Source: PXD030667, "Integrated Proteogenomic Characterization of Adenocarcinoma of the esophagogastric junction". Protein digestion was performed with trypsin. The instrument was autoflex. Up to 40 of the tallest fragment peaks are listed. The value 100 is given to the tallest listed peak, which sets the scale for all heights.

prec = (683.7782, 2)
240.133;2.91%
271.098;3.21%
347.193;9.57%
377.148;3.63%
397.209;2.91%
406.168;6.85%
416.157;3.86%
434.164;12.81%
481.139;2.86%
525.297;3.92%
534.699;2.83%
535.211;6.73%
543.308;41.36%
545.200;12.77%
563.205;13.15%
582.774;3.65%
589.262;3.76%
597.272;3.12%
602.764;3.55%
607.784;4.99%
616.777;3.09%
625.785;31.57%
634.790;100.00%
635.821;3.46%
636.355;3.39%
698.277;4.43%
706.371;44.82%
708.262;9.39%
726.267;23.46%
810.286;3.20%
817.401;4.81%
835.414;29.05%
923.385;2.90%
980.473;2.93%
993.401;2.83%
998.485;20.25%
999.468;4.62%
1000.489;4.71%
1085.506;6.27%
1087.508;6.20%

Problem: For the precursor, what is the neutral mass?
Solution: 1365.542 Da = 2 × (m/z − 1.00728).

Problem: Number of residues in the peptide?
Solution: Residue count: 12.

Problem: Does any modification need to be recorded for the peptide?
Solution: Yep: phosphorylation on S2.

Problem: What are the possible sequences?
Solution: GS[+79.9663]GSYEYPVAEK
Conf.: 95%
Alternative assignments: none found

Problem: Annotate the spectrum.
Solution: 271.098 is b(4)-H3PO4, 347.193 is y(3), 434.164 is b(5)-H3PO4, 525.297 is y(5)-H2O, 543.308 is y(5), 563.205 is b(6)-H3PO4, 634.790 is parent-H3PO4(2+), 706.371 is y(6), 726.267 is b(7)-H3PO4, 817.401 is y(7)-H2O, 835.414 is y(7), 980.473 is y(8)-H2O, 998.485 is y(8), 1085.506 is y(9)